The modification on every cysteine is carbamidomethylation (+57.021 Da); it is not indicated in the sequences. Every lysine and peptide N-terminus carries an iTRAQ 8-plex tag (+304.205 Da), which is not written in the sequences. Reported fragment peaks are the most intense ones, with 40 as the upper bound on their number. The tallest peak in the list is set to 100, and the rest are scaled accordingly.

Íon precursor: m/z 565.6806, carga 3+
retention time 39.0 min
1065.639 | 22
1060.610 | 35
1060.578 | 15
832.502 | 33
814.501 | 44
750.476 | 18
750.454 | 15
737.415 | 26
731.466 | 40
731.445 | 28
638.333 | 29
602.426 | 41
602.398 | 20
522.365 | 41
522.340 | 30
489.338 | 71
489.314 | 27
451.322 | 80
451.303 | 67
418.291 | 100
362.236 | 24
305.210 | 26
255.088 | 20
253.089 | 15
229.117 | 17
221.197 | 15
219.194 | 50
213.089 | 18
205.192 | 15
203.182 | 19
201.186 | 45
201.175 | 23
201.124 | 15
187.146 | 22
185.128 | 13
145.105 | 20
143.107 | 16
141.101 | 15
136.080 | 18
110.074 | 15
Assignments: 451.322 (y1 +K); 522.365 (y2 +A); 750.476 (y4 +DL); 418.291 (b1 +L); 489.338 (b2 +A); 602.426 (b3 +L); 731.466 (b4 +E); 832.502 (b5 +T); 1060.610 (b7 +ID); 814.501 (b5-H2O); 185.128 (int(AL))
Possible sequences:
1) LALETIDLAK (0.99)
Chemical formula: C63[13C]14H135N17[15N]2O22; Error: -14.1 ppm; Bond coverage: 9 of 9; Order taken from the database: none

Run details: The analysed material came from Arachis hypogaea. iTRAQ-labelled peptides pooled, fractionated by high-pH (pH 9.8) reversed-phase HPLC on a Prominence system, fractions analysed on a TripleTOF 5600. The sample: run type: fraction series; material: shell; extract: high-pH reversed-phase peptide fraction; itraq channels: mixed treatment conditions. The protein sample was treated with trypsin for digestion. Tandem mass spectra were obtained on TripleTOF 5600.